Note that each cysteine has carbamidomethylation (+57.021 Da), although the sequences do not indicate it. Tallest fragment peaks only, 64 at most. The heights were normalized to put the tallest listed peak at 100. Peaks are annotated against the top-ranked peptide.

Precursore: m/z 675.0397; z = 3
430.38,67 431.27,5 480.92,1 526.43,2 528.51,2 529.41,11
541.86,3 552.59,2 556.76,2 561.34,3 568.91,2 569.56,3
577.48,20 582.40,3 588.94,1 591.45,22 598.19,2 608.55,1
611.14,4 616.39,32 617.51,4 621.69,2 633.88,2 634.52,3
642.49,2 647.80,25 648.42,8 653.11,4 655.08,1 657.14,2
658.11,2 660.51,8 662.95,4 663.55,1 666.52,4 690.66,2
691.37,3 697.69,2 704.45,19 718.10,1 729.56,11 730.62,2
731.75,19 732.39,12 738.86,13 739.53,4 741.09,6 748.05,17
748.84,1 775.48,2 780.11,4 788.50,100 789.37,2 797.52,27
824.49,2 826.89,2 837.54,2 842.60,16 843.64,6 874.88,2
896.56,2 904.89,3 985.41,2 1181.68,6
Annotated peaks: 430.38 -> y4, 529.41 -> y5, 616.39 -> y6, 729.56 -> y7, 842.60 -> y8, 541.86 -> b10^2, 1181.68 -> b11, 591.45 -> b11^2, 647.80 -> b12^2, 704.45 -> b13^2, 748.05 -> b14^2, 797.52 -> b15^2, 824.49 -> y8-H2O, 582.40 -> b11-H2O^2, 788.50 -> b15-H2O^2, 431.27 -> y4 M+1, 617.51 -> y6 M+1, 730.62 -> y7 M+1, 843.64 -> y8 M+1
Proposed sequence: ITGYVEAHNPVILSVPTGR
Reliability: 0.99
Precursor mass error: +3.7 ppm
Bonds covered: 6 of 18
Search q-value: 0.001
Measured neutral mass: 2022.097 Da
Residues whose order the peaks leave open: I1-P10, P16-R19

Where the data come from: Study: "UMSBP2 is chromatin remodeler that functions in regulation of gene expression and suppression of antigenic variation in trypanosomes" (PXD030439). The sample is from Trypanosoma brucei. The study examines whether the Trypanosoma brucei zinc-finger protein UMSBP2 acts as a chromatin remodeler. Proteins binding UMSBP2 were captured from cell lysate on an affinity column carrying UMSBP2, eluted with high salt, separated by SDS-PAGE, and gel bands were identified by LC-MS/MS. The sample: material: cell lysate; treatment: affinity pull-down with TbUMSBP2 bait; extract: high-salt eluate, SDS-PAGE gel band, tryptic digest. Enzyme: trypsin. Spectra from LTQ Orbitrap, fragmentation method CID. Fragment m/z values are accurate only to about 0.5.